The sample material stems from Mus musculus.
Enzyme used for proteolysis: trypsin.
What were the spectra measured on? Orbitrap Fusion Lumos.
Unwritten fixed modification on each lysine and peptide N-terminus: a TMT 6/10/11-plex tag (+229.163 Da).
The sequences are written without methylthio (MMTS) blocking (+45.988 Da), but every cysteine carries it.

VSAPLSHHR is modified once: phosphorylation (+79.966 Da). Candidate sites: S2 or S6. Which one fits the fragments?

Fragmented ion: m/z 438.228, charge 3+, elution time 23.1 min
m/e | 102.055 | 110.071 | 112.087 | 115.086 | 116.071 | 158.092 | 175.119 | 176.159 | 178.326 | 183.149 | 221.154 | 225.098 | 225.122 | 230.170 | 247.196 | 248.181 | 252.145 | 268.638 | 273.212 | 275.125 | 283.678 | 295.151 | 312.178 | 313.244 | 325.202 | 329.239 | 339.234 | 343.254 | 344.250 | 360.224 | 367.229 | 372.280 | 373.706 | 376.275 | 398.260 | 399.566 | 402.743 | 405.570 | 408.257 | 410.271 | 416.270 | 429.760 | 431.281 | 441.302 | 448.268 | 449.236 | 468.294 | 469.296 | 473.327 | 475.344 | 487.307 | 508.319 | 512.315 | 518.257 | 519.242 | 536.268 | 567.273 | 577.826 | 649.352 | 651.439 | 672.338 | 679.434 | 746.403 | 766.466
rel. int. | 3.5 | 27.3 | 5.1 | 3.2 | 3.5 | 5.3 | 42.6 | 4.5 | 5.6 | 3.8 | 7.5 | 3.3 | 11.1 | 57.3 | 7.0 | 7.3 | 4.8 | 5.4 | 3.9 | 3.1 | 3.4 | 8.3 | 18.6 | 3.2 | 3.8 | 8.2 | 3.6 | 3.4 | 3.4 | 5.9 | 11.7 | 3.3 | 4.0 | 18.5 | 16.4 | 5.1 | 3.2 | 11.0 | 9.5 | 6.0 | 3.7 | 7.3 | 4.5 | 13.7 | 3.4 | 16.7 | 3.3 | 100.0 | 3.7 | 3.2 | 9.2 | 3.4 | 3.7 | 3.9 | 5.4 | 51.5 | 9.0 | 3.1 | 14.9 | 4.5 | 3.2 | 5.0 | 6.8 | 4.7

Agreement with y4 at 536.268, b3 at 567.273 and y5 at 649.352 is found for S2 but not for S6. VS(+79.97)APLSHHR, modified at S2.

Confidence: very high
Peak labels: 110.07 Imm-H | 112.09 Imm-R-NH3 | 158.09 y1-NH3 | 175.12 y1 | 225.10 int(SH) | 225.12 y3++ | 230.17 cleaved tag | 268.64 y4++ | 275.13 int(HH) | 295.15 y2-NH3 | 312.18 y2 | 329.24 b1 | 373.71 y6++ | 398.26 b2-H3PO4 | 405.57 precursor-H3PO4+++ | 449.24 y3 | 469.30 b3-H3PO4 | 518.26 y4-H2O | 519.24 y4-NH3 | 536.27 y4 | 567.27 b3 | 649.35 y5 | 679.43 b5-H3PO4 | 746.40 y6 | 766.47 b6-H3PO4